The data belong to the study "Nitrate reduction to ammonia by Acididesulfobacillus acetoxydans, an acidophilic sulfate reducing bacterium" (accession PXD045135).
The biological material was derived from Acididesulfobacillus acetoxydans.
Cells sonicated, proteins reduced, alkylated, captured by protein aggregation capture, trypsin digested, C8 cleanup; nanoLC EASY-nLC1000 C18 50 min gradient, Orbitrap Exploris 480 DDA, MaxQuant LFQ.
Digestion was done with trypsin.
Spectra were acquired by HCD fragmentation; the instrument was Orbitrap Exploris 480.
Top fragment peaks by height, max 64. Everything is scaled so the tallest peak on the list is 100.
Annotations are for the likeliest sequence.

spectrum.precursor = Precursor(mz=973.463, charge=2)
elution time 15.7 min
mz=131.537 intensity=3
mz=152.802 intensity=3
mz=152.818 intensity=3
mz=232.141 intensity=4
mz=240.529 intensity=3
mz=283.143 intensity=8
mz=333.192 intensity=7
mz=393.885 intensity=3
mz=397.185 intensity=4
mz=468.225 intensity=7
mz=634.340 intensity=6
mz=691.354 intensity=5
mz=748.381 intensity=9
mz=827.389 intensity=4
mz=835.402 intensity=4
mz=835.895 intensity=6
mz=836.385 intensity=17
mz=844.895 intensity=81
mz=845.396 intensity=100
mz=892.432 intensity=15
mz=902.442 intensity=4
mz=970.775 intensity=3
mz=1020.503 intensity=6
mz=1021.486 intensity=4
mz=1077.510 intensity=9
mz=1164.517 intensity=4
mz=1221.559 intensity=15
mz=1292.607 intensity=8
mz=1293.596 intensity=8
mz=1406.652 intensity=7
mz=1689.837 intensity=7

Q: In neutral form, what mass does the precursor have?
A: Neutral mass: 1944.911 Da; formula: (m/z − 1.00728) × 2.

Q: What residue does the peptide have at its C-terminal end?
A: Arginine, written R.

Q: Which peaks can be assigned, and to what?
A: 232.141 = y2; 283.143 = PGQ internal; 333.192 = y3; 397.185 = PGQN internal; 468.225 = PGQNA internal; 634.340 = y6; 691.354 = y7; 748.381 = y8; 835.402 = y9; 835.895 = y19-H2O^2; 836.385 = y19-NH3^2; 844.895 = y19^2; 845.396 = y19^2 iso1; 892.432 = y10; 1020.503 = y11; 1077.510 = y12; 1221.559 = y14; 1292.607 = y15; 1406.652 = y16

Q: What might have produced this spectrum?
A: SGIPGQNAGSGQGSGGPGFTGR, probability 99%

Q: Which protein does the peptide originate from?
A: Af2391 predicted (DEACI_1023, A0A8S0X3Y9), residues 44 to 65.

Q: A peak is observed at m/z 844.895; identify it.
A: m/z 844.895 is y19^2: the last 19 residues (PGQNAGSGQGSGGPGFTGR), charge 2+.

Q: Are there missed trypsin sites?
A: There are none.